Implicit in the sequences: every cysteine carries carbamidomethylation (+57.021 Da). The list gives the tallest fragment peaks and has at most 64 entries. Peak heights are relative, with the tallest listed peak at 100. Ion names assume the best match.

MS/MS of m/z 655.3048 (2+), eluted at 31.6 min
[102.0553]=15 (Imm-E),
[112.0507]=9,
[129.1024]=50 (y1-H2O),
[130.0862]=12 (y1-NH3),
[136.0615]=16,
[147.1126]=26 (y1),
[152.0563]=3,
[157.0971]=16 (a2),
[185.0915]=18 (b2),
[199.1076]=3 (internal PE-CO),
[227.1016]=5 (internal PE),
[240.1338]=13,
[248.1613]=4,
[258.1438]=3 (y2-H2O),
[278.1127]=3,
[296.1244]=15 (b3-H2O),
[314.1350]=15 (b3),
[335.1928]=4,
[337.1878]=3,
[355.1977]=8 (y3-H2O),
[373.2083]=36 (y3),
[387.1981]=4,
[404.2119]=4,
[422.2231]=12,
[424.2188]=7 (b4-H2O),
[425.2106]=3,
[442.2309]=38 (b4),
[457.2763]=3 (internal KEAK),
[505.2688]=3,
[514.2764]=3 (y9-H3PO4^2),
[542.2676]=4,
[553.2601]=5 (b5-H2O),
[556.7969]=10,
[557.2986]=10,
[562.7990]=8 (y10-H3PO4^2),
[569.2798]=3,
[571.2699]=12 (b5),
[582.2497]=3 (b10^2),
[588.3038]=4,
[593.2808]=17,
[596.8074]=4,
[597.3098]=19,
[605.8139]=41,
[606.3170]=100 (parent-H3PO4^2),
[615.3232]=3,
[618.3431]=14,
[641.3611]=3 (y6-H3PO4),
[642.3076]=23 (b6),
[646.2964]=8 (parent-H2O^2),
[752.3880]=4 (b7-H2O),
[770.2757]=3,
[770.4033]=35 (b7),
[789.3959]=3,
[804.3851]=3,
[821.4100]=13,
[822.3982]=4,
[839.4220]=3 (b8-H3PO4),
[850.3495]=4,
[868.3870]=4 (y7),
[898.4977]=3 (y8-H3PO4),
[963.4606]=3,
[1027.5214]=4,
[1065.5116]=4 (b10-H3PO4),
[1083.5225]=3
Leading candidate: SPEKEAKS[+79.9663]PEK
Est. probability: 0.99
Next best: none
PTMs: phosphorylation on S8; Molecular formula: C52H89N14O23P; Share of listed intensity explained: 66%; Cleavages seen: 8 of 10

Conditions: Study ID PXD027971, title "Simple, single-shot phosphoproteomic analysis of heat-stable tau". Species listed for the study: Macaca mulatta and Rattus norvegicus. Enzyme used for proteolysis: trypsin. Data acquired on Q Exactive.